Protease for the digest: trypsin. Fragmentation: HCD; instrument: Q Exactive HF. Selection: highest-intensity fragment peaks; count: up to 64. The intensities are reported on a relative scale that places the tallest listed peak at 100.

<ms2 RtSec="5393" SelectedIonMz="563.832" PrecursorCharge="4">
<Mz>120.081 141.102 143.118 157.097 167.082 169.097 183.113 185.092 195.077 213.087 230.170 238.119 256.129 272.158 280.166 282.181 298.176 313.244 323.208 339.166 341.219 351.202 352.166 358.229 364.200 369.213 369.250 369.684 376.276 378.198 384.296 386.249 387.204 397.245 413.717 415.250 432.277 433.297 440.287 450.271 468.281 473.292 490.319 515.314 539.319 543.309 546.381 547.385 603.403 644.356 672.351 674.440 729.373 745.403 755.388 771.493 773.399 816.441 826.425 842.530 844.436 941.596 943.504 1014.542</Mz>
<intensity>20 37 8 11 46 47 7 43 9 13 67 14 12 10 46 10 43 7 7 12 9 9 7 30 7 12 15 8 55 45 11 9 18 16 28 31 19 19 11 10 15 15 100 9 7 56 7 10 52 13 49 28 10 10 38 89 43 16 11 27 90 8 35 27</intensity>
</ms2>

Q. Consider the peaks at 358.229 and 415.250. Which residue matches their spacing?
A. Gap of 57.021 observed, consistent with residue mass 57.021 for glycine (G).

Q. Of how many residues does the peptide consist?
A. The peptide is 18 residues long.

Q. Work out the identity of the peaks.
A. 490.319 = y2 | 844.436 = b6 | 771.493 = y5 | 230.170 = cleaved tag | 543.309 = b3 | 376.276 = y1 | 603.403 = y3 | 672.351 = b4 | 169.097 = AP internal | 167.082 = PS-H2O internal | 280.166 = PSL-H2O internal | 185.092 = PS internal | 773.399 = b5 | 298.176 = PSL internal | 755.388 = b5-H2O | 141.102 = AP-CO internal | 943.504 = b7 | 415.250 = b2 | 358.229 = b1 | 674.440 = y4 | 1014.542 = b8 | 842.530 = y6 | 816.441 = a6 | 397.245 = PSLV internal | 473.292 = y2-NH3 | 468.281 = PSLVA internal | 238.119 = APS-H2O internal | 644.356 = a4 | 256.129 = APS internal | 369.213 = APSL internal | 826.425 = b6-H2O | 157.097 = PS-CO internal | 745.403 = a5 | 282.181 = PAL internal | 272.158 = TAV internal | 386.249 = y5 2+ | 515.314 = a3 | 941.596 = y7

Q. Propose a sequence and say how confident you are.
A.
1. [TMT6plex]-QGQETAVAPSLVAPALNK[TMT6plex]	firm, 99%